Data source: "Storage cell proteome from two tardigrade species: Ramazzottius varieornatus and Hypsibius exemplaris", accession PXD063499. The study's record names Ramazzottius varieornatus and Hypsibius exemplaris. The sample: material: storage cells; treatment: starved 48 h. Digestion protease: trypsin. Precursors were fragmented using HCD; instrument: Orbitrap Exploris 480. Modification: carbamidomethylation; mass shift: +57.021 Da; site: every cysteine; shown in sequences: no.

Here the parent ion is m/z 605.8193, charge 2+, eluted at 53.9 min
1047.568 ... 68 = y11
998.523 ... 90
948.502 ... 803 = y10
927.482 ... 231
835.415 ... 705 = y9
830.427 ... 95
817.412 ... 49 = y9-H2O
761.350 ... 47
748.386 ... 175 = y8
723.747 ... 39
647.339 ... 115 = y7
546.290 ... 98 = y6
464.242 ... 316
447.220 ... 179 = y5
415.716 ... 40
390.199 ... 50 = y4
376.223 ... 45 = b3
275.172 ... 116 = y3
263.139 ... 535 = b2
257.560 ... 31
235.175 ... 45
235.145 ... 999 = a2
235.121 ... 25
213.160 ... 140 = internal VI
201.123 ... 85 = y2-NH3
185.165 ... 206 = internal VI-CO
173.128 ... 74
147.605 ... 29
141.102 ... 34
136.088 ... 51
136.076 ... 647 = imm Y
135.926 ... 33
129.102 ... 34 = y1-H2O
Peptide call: YVISTTVGDGAK [99%]
Chemical formula: C53H87N13O19
Error: -0.1 ppm
Intensity explained: 81%
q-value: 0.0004
Precursor neutral mass: 1209.624 Da